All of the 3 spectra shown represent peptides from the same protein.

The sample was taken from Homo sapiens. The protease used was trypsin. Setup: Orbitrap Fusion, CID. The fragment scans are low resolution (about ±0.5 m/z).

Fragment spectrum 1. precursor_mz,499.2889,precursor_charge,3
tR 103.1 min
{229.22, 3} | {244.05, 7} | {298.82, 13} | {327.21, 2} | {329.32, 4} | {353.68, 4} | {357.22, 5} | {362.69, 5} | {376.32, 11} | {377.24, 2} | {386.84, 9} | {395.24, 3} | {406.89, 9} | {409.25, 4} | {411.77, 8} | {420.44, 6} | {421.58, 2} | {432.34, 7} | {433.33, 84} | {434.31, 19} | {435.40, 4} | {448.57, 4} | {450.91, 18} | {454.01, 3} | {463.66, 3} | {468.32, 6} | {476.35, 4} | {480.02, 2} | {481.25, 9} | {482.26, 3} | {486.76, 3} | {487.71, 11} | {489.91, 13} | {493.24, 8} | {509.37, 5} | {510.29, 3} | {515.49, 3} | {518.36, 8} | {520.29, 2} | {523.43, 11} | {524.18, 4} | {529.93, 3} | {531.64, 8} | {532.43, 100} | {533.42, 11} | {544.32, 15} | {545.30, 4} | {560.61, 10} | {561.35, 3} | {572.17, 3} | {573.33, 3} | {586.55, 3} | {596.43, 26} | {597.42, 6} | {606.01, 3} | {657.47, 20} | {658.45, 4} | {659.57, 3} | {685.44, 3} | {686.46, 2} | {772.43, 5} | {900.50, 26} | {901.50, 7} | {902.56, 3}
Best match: (+229.16)-NSILDQYGK(+229.16)
Posterior probability: 0.99
Fragment ions:
  298.82 y3++
  376.32 y1
  377.24 y1 isotope
  386.84 b5++
  420.44 y5++
  433.33 y2
  434.31 y2 isotope
  450.91 b6++
  523.43 b7-H2O++
  532.43 b7++
  544.32 b3
  545.30 b3 isotope
  596.43 y3
  597.42 y3 isotope
  657.47 b4
  658.45 b4 isotope
  772.43 b5
  900.50 b6
  901.50 b6 isotope

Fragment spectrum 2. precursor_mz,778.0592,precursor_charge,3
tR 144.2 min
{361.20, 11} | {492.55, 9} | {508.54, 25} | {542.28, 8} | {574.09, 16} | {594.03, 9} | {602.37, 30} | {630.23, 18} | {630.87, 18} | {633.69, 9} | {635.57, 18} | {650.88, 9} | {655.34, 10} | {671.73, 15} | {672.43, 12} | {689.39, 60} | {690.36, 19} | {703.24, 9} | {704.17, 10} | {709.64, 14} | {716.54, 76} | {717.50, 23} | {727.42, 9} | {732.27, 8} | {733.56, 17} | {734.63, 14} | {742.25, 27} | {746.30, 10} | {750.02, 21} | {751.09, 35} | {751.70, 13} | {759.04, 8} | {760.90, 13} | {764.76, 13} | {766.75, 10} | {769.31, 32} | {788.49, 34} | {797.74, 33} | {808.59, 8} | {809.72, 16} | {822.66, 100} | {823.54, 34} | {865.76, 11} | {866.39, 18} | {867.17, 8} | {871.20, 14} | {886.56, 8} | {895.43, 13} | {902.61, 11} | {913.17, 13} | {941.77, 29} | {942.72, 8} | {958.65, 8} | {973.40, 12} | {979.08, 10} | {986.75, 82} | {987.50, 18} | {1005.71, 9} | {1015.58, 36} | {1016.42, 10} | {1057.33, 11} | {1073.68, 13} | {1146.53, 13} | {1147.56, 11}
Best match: (+229.16)-WNPDC(+57.02)LMIDGLVSQLGER
Posterior probability: 0.99
Fragment ions:
  361.20 y3
  594.03 y11++
  602.37 y5
  689.39 y6
  690.36 y6 isotope
  716.54 b10++
  788.49 y7
  822.66 b12++
  958.65 y9
  986.75 b15++
  1073.68 y10
  1146.53 b7
  1147.56 b7 isotope

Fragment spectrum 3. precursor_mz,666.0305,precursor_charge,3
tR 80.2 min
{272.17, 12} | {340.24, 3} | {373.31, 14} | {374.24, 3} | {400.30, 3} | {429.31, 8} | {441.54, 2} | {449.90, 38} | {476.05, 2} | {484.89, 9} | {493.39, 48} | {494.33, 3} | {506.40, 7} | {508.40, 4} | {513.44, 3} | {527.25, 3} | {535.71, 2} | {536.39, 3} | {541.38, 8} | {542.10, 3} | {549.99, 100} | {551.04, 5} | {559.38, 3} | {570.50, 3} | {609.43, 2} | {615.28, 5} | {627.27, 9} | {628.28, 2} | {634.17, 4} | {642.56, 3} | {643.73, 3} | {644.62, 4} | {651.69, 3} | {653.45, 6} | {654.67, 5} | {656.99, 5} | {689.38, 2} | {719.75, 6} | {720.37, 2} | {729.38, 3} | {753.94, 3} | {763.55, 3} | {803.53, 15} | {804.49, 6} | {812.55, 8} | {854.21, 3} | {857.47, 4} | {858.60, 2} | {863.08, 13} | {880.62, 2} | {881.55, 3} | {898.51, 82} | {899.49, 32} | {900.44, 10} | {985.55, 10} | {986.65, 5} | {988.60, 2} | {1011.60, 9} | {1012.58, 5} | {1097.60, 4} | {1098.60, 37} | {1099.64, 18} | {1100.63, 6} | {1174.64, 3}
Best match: (+229.16)-GLSQNQQIPQNSVTPR
Posterior probability: 0.99
Fragment ions:
  272.17 y2
  373.31 y3
  374.24 y3 isotope
  400.30 b2
  449.90 y8++
  493.39 b7++
  506.40 y9++
  549.99 b8++
  559.38 y5
  570.50 y10++
  729.38 b5
  803.53 b13-H2O++
  812.55 b13++
  857.47 b6
  858.60 b6 isotope
  863.08 b14++
  898.51 y8
  899.49 y8 isotope
  985.55 b7
  986.65 b7 isotope
  1011.60 y9
  1012.58 y9 isotope
  1098.60 b8
  1099.64 b8 isotope

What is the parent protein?
Protein ELYS (AHCTF1, Q8WYP5).